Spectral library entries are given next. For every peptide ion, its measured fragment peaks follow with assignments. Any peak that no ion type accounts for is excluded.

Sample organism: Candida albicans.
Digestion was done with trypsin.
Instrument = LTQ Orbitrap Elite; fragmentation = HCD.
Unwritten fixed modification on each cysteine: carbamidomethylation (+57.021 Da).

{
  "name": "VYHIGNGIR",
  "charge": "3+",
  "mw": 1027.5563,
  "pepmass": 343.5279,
  "productMz": [110.072, 136.076, 158.093, 175.120, 223.156, 251.151, 273.136, 288.204, 301.131, 345.226, 383.722, 400.199, 499.268, 516.292, 612.351, 629.377],
  "intensity": [100, 69, 16, 65, 23, 13, 22, 9, 74, 38, 29, 12, 9, 57, 15, 71],
  "ion": ["H immonium", "Y immonium", "y1-NH3", "y1", "internal HI-CO", "internal HI", "internal YH-CO", "y2", "internal YH", "y3", "y7++", "b3", "y5-NH3", "y5", "y6-NH3", "y6"]
}
Match confidence: near certain

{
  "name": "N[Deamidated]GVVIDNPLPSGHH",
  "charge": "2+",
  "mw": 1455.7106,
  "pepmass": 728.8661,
  "productMz": [110.072, 156.078, 173.057, 244.131, 272.125, 371.194, 379.174, 534.245, 744.383, 973.453, 1086.539],
  "intensity": [26, 17, 23, 22, 100, 29, 16, 76, 33, 20, 15],
  "ion": ["H immonium", "y1", "b2", "a3", "b3", "b4", "internal PSGH", "y5", "y7", "y9", "y10"]
}
Match confidence: near certain

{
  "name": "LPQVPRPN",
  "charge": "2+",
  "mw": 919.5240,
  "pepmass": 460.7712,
  "productMz": [101.072, 183.150, 230.114, 325.188, 395.716, 404.230, 466.244, 483.270, 582.339, 693.374, 710.399, 807.451],
  "intensity": [39, 19, 19, 21, 29, 49, 27, 100, 59, 27, 58, 19],
  "ion": ["Q immonium", "a2", "y2", "internal PQV", "y7-NH3++", "y7++", "y4-NH3", "y4", "y5", "y6-NH3", "y6", "y7"]
}
Match confidence: near certain

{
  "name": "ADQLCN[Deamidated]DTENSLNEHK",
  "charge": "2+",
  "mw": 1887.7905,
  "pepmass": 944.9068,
  "productMz": [101.072, 110.072, 129.104, 133.044, 147.114, 187.073, 244.095, 266.163, 284.173, 287.137, 315.132, 391.094, 400.222, 428.217, 527.260, 727.378, 841.423, 843.369, 1071.510, 1186.548, 1301.568, 1444.583, 1461.602, 1574.685, 1575.684],
  "intensity": [70, 19, 16, 10, 11, 26, 24, 9, 20, 10, 100, 10, 8, 20, 19, 12, 14, 12, 29, 16, 40, 13, 34, 8, 10],
  "ion": ["Q immonium", "H immonium", "y1-H2O", "C(cam) immonium", "y1", "b2", "internal DQ", "y2-H2O", "y2", "a3", "b3", "internal CN[Deamidated]D", "a4", "b4", "y4", "y6", "y7", "y14-NH3++", "y9", "y10", "y11", "y12-NH3", "y12", "y13", "y13 isotope"]
}
Match confidence: near certain